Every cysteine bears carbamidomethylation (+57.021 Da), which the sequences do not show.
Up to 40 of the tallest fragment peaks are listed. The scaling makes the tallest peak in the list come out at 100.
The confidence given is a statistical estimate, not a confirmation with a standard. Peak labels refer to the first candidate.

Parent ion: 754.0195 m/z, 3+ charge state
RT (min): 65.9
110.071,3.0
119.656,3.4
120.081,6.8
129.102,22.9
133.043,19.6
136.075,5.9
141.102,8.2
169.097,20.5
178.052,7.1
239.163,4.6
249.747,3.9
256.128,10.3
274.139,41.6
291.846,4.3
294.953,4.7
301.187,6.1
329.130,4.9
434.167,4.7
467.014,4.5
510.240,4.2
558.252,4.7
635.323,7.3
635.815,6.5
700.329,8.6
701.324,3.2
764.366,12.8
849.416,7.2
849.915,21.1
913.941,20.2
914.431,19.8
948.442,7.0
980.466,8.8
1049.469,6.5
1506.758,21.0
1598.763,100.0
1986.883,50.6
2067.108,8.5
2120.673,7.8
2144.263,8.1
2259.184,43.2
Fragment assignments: y3 +PAS = 274.139, y4 +C = 434.167, b6 = 700.329, b11++ = 635.323, b14++ +NSG = 764.366, b15 +A = 1598.763, b16++ +V = 849.416, b17++ +E = 913.941, b18 +C = 1986.883, y3-H2O = 256.128, int. PA-CO = 141.102, int. PA = 169.097, H immonium = 110.071, C(cam) immonium = 133.043
Hits:
1. GRHPHDIIDDINSGAVECPAS (fairly confident)
Modified residues: only the fixed ones
Elemental formula: C93H146N30O34S
Monoisotopic mass: 2259.0338 Da
Precursor error: +1.2 ppm
Share of listed intensity explained: 56%
Bond coverage: 7 of 20
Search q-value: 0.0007
From protein: Large ribosomal subunit protein uL11 (Rpl12, P35979)
Protein positions: 145-165
Taxon: Mus musculus
Measured neutral mass: 2259.037 Da

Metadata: Derived from Mus musculus. Digestion enzyme: none used. Instrument | Q Exactive.